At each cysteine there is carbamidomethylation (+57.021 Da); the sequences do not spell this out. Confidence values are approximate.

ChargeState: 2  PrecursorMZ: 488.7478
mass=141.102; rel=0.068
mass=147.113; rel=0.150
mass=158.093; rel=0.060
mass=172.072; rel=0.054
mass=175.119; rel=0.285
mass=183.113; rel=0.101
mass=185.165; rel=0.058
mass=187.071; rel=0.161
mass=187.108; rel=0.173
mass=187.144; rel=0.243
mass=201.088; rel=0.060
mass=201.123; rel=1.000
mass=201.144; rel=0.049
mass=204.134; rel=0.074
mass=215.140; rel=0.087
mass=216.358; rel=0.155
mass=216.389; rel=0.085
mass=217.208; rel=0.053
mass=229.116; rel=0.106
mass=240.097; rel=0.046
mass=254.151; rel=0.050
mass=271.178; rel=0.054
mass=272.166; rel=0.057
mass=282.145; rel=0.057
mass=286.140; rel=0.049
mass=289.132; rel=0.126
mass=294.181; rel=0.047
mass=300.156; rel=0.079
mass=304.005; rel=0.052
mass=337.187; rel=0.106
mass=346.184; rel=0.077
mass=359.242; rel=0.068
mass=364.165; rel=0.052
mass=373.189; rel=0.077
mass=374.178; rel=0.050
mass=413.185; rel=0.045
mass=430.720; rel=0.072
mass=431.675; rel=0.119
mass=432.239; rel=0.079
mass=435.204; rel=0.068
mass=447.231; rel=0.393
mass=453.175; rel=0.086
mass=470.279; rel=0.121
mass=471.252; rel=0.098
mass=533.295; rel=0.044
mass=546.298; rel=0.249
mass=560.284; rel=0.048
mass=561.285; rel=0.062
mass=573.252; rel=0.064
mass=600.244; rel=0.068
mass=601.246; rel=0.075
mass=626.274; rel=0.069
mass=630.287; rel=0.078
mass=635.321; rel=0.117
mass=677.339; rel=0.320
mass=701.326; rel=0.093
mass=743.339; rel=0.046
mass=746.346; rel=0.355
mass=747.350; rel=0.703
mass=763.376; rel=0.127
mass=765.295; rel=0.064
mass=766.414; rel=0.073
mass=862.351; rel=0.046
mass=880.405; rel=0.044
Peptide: EGIMVTGNR
Chance of being right: 99%
Modified residues: none; Formula: C39H69N13O14S; Monoisotopic mass: 975.4808 Da; Precursor mass error: +0.3 ppm; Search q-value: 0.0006; Organism: Bos taurus; Neutral mass: 975.481 Da
Identified fragments:
mass=141.102; rel=0.068; label=n/a
mass=147.113; rel=0.150; label=n/a
mass=158.093; rel=0.060; label=y(1)-NH3
mass=172.072; rel=0.054; label=n/a
mass=175.119; rel=0.285; label=y(1)
mass=183.113; rel=0.101; label=n/a
mass=185.165; rel=0.058; label=n/a
mass=187.071; rel=0.161; label=b(2)
mass=187.108; rel=0.173; label=n/a
mass=187.144; rel=0.243; label=n/a
mass=201.088; rel=0.060; label=n/a
mass=201.123; rel=1.000; label=n/a
mass=201.144; rel=0.049; label=n/a
mass=204.134; rel=0.074; label=n/a
mass=215.140; rel=0.087; label=n/a
mass=216.358; rel=0.155; label=n/a
mass=216.389; rel=0.085; label=n/a
mass=217.208; rel=0.053; label=n/a
mass=229.116; rel=0.106; label=n/a
mass=240.097; rel=0.046; label=n/a
mass=254.151; rel=0.050; label=n/a
mass=271.178; rel=0.054; label=n/a
mass=272.166; rel=0.057; label=n/a
mass=282.145; rel=0.057; label=b(3)-H2O
mass=286.140; rel=0.049; label=n/a
mass=289.132; rel=0.126; label=n/a
mass=294.181; rel=0.047; label=n/a
mass=300.156; rel=0.079; label=b(3)
mass=304.005; rel=0.052; label=n/a
mass=337.187; rel=0.106; label=n/a
mass=346.184; rel=0.077; label=y(3)
mass=359.242; rel=0.068; label=n/a
mass=364.165; rel=0.052; label=n/a
mass=373.189; rel=0.077; label=n/a
mass=374.178; rel=0.050; label=n/a
mass=413.185; rel=0.045; label=b(4)-H2O
mass=430.720; rel=0.072; label=n/a
mass=431.675; rel=0.119; label=n/a
mass=432.239; rel=0.079; label=n/a
mass=435.204; rel=0.068; label=n/a
mass=447.231; rel=0.393; label=y(4)
mass=453.175; rel=0.086; label=n/a
mass=470.279; rel=0.121; label=n/a
mass=471.252; rel=0.098; label=n/a
mass=533.295; rel=0.044; label=n/a
mass=546.298; rel=0.249; label=y(5)
mass=560.284; rel=0.048; label=n/a
mass=561.285; rel=0.062; label=n/a
mass=573.252; rel=0.064; label=n/a
mass=600.244; rel=0.068; label=n/a
mass=601.246; rel=0.075; label=n/a
mass=626.274; rel=0.069; label=n/a
mass=630.287; rel=0.078; label=n/a
mass=635.321; rel=0.117; label=n/a
mass=677.339; rel=0.320; label=y(6)
mass=701.326; rel=0.093; label=n/a
mass=743.339; rel=0.046; label=n/a
mass=746.346; rel=0.355; label=n/a
mass=747.350; rel=0.703; label=n/a
mass=763.376; rel=0.127; label=n/a
mass=765.295; rel=0.064; label=n/a
mass=766.414; rel=0.073; label=n/a
mass=862.351; rel=0.046; label=n/a
mass=880.405; rel=0.044; label=n/a

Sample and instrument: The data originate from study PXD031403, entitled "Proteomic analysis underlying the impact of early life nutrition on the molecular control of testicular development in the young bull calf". The material is from Bos taurus. Digested with trypsin. Instrument and fragmentation method: Q Exactive, HCD.